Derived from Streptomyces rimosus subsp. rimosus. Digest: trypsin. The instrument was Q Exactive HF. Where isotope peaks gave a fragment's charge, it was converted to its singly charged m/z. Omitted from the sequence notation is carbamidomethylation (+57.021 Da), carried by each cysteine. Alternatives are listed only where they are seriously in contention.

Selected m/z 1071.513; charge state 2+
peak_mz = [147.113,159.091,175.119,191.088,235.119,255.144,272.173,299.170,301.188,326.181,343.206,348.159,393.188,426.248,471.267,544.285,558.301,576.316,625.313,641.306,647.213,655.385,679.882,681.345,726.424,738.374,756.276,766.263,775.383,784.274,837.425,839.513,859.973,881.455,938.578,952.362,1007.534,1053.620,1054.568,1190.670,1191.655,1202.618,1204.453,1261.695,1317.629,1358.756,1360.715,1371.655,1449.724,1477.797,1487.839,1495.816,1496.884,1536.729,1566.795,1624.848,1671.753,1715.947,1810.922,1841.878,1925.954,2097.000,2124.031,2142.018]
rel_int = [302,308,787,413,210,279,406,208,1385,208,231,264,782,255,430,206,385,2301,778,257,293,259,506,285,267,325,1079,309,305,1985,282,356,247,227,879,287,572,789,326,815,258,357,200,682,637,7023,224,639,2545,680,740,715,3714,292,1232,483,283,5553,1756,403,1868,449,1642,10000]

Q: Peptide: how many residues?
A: It contains 21 residues.

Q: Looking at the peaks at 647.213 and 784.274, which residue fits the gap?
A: The spacing of 137.061 matches histidine (H), whose residue mass is 137.059.

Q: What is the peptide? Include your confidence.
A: TDDGEEHPAHDVLAAIGAAPR
Chance of being right: 99%

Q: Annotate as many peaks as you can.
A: precursor (2142.018), y14 (1358.756), b7 (784.274), y19 (1925.954), y18 (1810.922), a7 (756.276), y10 (938.578), y12 (1190.670), y11 (1053.620), y1 (175.119), y15 (1495.816), y13 (1261.695), y15-H2O (1477.797), y14²⁺ (679.882), y16 (1624.848), y5 (471.267), y2 (272.173), y9 (839.513), b7-H2O (766.263), b6 (647.213), b9 (952.362), b16 (1671.753), y2-NH3 (255.144), y8 (726.424), y7 (655.385), y3 (343.206), y3-NH3 (326.181), b11 (1204.453)

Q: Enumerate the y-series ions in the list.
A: y1, y2, y3, y5, y7, y8, y9, y10, y11, y12, y13, y14, y15, y16, y18 and y19.

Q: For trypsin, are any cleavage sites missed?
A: There are none.

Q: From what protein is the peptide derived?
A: Rhodocoxin reductase (thcD1, A0ABY3Z934), residues 231 to 251.

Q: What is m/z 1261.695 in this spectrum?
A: m/z 1261.695 represents y13, namely the last 13 residues (AHDVLAAIGAAPR), charge 1+.